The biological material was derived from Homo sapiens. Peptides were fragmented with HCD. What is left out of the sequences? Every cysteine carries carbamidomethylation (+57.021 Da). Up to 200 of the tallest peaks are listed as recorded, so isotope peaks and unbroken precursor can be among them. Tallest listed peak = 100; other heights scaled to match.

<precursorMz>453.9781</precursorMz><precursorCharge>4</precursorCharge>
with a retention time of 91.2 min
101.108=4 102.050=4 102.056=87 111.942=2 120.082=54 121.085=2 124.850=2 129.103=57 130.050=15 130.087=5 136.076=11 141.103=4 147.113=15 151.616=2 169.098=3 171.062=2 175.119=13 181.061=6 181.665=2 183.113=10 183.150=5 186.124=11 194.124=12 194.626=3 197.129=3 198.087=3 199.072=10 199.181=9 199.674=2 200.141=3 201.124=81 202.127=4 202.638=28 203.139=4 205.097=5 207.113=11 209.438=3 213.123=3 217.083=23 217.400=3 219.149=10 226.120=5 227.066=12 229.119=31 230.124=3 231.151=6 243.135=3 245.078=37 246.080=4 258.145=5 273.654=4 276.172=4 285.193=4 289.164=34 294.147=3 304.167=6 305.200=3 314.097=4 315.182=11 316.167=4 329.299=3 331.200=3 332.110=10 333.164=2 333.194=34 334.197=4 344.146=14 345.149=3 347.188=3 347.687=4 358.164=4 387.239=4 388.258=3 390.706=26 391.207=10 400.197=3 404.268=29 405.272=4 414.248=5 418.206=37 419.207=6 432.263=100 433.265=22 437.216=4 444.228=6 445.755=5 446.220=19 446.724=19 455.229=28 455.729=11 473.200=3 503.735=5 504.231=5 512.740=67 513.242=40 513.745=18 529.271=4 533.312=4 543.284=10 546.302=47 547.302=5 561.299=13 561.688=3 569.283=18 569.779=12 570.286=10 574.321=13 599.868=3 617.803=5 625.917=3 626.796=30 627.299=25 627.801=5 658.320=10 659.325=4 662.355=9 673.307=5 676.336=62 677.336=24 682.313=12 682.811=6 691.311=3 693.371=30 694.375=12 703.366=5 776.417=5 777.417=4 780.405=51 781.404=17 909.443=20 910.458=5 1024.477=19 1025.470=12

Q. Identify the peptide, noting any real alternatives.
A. KGFVEDLDESFKENR
Match confidence: confident, 99%
Other candidates: none close

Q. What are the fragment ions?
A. [(432.26, "b4"), (102.06, "imm(E)"), (201.12, "int. VE-CO"), (512.74, "y8²⁺"), (676.34, "b6"), (120.08, "imm(F)"), (780.41, "y6"), (546.30, "y4"), (513.24, "y8²⁺ iso1"), (245.08, "int. ED"), (418.21, "y3"), (289.16, "y2"), (333.19, "b3"), (229.12, "int. VE"), (693.37, "y5"), (626.80, "y10²⁺"), (404.27, "a4"), (390.71, "y6²⁺"), (627.30, "y10²⁺ iso1"), (677.34, "b6 iso1"), (217.08, "int. ES"), (433.27, "b4 iso1"), (909.44, "y7"), (1024.48, "y8"), (446.22, "y7-H2O²⁺"), (446.72, "y7-H2O²⁺ iso1"), (513.75, "y8²⁺ iso2"), (569.28, "y9²⁺"), (781.40, "y6 iso1"), (344.15, "int. VED"), (175.12, "y1"), (561.30, "b5"), (569.78, "y9²⁺ iso1"), (227.07, "int. ED-H2O"), (682.31, "y11-H2O²⁺"), (694.38, "y5 iso1"), (315.18, "b3-H2O"), (186.12, "b2"), (658.32, "b6-H2O"), (332.11, "int. DES"), (199.07, "int. ES-H2O"), (570.29, "y9²⁺ iso2"), (391.21, "y6²⁺ iso1"), (682.81, "y11-H2O²⁺ iso1"), (419.21, "y3 iso1"), (304.17, "int. GFV"), (627.80, "y10²⁺ iso2"), (414.25, "b4-H2O"), (258.15, "int. KE"), (503.74, "y8-H2O²⁺"), (205.10, "int. GF"), (547.30, "y4 iso1"), (504.23, "y8-NH3²⁺"), (316.17, "b3-NH3"), (405.27, "a4 iso1"), (533.31, "a5"), (273.65, "y4²⁺"), (334.20, "b3 iso1"), (659.33, "b6-H2O iso1"), (276.17, "int. FK"), (246.08, "int. ED iso1"), (202.13, "int. VE-CO iso1"), (529.27, "y4-NH3"), (314.10, "int. DES-H2O"), (358.16, "int. EDL"), (101.11, "a1"), (169.10, "b2-NH3"), (305.20, "a3"), (400.20, "y3-H2O"), (345.15, "int. VED iso1"), (230.12, "int. VE iso1"), (347.19, "y5²⁺"), (691.31, "y11²⁺"), (121.09, "imm(F) iso1")]

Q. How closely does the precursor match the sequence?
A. Theory gives m/z 453.9745; the error is then +7.9 ppm.